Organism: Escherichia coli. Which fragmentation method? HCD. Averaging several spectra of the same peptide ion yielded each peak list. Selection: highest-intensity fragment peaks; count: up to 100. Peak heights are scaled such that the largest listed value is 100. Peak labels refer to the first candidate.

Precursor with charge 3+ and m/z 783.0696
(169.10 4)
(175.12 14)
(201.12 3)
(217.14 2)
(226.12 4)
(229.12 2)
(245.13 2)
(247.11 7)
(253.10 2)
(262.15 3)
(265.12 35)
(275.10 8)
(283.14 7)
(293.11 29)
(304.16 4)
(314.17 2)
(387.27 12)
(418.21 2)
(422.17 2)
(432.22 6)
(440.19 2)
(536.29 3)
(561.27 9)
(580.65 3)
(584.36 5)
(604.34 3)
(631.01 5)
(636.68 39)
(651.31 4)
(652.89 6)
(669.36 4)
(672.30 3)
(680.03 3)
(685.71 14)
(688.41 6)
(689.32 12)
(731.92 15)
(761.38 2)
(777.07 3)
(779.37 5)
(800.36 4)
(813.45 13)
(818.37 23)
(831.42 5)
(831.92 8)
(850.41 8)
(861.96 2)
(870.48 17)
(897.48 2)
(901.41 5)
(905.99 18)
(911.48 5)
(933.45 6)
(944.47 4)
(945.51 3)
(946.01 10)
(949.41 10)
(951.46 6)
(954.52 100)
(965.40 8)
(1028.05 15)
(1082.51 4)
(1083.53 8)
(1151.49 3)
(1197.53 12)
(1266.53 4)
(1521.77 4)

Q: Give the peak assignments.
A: 954.52 [y(17)^2]; 636.68 [y(17)^3]; 265.12 [a(2)]; 293.11 [b(2)]; 905.99 [y(16)^2]; 870.48 [y(15)^2]; 731.92 [y(13)^2]; 1028.05 [y(18)^2]; 685.71 [y(18)^3]; 175.12 [y(1)]; 813.45 [y(14)^2]; 387.27 [y(3)]; 946.01 [y(17)-17^2]; 850.41 [b(15)-18^2]; 275.10 [b(2)-18]; 283.14 [int PAN]; 652.89 [y(11)^2]; 688.41 [y(12)^2]; 584.36 [y(10)^2]; 169.10 [int PA]; 777.07 [parent-18^3]; 945.51 [y(17)-18^2]; 861.96 [y(15)-17^2]; 897.48 [y(16)-17^2]; 422.17 [b(3)-18]; 245.13 [int FP]; 217.14 [int FP-28]; 440.19 [b(3)]

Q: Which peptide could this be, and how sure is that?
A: EYFPANYSAHGRPNIKDVLR
Estimated confidence: 99%